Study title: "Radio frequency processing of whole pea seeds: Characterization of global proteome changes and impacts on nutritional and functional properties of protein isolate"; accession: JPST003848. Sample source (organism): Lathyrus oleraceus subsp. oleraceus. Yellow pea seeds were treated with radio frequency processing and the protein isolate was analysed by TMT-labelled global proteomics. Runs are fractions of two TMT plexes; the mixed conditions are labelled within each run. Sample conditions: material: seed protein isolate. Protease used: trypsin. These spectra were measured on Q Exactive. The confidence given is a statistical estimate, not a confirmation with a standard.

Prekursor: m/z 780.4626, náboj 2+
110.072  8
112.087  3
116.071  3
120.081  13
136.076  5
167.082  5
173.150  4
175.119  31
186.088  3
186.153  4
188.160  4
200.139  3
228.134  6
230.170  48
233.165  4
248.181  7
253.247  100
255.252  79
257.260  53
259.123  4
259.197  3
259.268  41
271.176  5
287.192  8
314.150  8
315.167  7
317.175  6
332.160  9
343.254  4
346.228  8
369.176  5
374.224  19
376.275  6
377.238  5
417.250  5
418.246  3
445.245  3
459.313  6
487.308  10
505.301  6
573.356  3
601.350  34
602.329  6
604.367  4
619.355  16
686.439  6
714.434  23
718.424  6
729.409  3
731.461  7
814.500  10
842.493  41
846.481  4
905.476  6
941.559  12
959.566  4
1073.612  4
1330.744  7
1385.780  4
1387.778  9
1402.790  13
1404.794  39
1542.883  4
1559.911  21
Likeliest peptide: (tmt)-GSLNLQVPSFLR - 0.99
Precursor mass error: +4.6 ppm
Backbone bonds with an ion: 8 of 11
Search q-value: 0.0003
Observed mass: 1558.911 Da
Order taken from the database: P8-L11
Marked peaks: 112.087 immonium R-NH3, 120.081 immonium F, 175.119 y1, 230.170 tag ion, 259.197 a1, 271.176 y2-NH3, 287.192 b1, 314.150 int PSF-H2O, 315.167 int SLN, 332.160 int PSF, 346.228 a2, 374.224 b2, 418.246 y3-NH3, 445.245 int PSFL, 459.313 a3, 487.308 b3, 573.356 a4, 601.350 b4, 602.329 y5-NH3, 619.355 y5, 686.439 a5, 714.434 b5, 718.424 y6, 814.500 a6, 842.493 b6, 846.481 y7, 941.559 b7, 959.566 y8, 1073.612 y9, 1559.911 prec